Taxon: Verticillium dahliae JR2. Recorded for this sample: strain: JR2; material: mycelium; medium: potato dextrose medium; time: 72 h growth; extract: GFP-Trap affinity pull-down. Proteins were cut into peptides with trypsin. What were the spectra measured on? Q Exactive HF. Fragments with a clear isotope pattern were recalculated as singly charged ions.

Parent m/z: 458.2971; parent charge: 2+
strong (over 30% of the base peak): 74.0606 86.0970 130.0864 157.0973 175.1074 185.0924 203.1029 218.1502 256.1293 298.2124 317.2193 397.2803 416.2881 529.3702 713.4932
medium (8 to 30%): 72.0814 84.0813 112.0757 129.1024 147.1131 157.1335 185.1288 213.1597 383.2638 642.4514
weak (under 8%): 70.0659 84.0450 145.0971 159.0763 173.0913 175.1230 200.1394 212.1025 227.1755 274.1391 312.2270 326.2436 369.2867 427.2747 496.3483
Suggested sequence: TTAILVVAK
Conf.: 0.99
PTMs: none
Elemental formula: C42H78N10O12
Calculated monoisotopic mass: 914.5801 Da
Precursor error: -0.5 ppm
Share of listed intensity explained: 91%
Bond coverage: 7 of 8
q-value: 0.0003
Protein's organism: Verticillium dahliae
Neutral mass: 914.580 Da
Residues whose order the peaks leave open: none
Assignments:
- 147.11: y1
- 218.15: y2
- 317.22: y3
- 416.29: y4
- 529.37: y5
- 642.45: y6
- 713.49: y7
- 203.10: b2
- 274.14: b3
- 129.10: y1-18
- 130.09: y1-17
- 200.14: y2-18
- 185.09: b2-18
- 256.13: b3-18
- 74.06: a1
- 175.11: a2
- 145.10: internal TA-28
- 157.13: internal AI-28
- 173.09: internal TA
- 185.13: internal AI
- 213.16: internal LV
- 227.18: internal IL
- 298.21: internal AIL
- 312.23: internal LVV
- 326.24: internal ILV
- 383.26: internal LVVA
- 397.28: internal AILV
- 72.08: immonium V
- 84.08: immonium K-17
- 86.10: immonium L/I